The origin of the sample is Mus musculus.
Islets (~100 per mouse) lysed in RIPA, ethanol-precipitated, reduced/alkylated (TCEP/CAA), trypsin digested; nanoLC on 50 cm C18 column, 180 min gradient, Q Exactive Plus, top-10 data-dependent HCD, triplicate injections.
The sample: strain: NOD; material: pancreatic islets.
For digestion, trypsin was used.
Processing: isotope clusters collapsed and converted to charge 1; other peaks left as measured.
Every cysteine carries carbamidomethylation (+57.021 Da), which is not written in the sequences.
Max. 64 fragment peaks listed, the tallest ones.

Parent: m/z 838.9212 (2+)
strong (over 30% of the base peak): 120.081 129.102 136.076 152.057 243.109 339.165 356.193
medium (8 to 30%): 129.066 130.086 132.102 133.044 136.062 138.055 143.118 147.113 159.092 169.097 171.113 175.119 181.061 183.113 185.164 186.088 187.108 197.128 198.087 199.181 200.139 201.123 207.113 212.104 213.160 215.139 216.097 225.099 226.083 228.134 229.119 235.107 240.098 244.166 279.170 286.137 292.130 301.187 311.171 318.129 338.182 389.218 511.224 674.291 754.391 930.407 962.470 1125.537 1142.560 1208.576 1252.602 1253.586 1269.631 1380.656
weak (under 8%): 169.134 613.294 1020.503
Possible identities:
* QNLLSQSHAYQQFL (90%)
PTMs: none | Molecular formula: C75H113N21O23 | Precursor mass error: -2.4 ppm | Intensity explained: 57% | Backbone bonds with an ion: 6 of 13 | Source protein: Spectrin beta chain, non-erythrocytic 1 (Sptbn1, Q62261) | Taxon: Mus musculus | Measured neutral mass: 1675.828 Da | Peptide ends: one end was not made by the enzyme | Order not shown by the fragments: Q1-N2, S5-Y10
Fragment annotation: 120.08 immonium F, 132.10 y1, 136.08 immonium Y, 183.11 internal LS-H2O, 198.09 internal SQ-H2O, 200.14 internal NL-CO, 201.12 internal LS, 207.11 internal AY-CO, 216.10 internal SQ, 225.10 b2-H2O, 226.08 b2-NH3, 228.13 internal NL, 235.11 internal AY, 243.11 b2, 279.17 y2, 292.13 internal YQ, 338.18 b3-H2O, 339.17 b3-NH3, 356.19 b3, 389.22 y3-H2O, 962.47 b9-NH3, 1125.54 b10-NH3, 1142.56 b10, 1208.58 y10, 1252.60 b11-H2O, 1253.59 b11-NH3, 1380.66 b12-H2O